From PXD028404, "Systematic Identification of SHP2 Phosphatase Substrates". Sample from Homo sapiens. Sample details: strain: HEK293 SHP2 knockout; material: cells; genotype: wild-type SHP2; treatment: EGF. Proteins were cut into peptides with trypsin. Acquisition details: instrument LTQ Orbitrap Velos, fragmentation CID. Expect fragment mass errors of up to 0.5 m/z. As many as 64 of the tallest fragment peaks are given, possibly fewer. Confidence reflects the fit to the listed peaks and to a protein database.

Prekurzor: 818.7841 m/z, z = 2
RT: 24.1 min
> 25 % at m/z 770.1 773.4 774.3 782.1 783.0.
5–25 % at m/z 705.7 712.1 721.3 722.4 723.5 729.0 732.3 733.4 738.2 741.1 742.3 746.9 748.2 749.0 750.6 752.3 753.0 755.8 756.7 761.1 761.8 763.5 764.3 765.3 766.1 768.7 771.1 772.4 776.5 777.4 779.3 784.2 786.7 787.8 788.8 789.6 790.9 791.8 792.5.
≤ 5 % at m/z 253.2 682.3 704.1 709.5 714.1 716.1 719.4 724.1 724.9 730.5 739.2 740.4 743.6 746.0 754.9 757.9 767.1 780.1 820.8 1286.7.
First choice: DHS(ph)DS(ph)DDQM(ox)LVAK 0.90
PTMs: phosphorylation on S3, phosphorylation on S5 and oxidation on M9
Elemental formula: C58H95N17O32P2S
Error: +0.7 ppm
Backbone bonds with an ion: 1 of 12
Protein: G patch domain-containing protein 2 (GPATCH2, Q9NW75)
Position in protein: 113-125
Organism: Homo sapiens
Precursor neutral mass: 1635.554 Da
Order taken from the database: D1-H2, S3-K13
Peak assignments: 770.1 = precursor-H3PO4++ | 752.3 = y12-H2O++ | 253.2 = b2 | 1286.7 = y11-H3PO4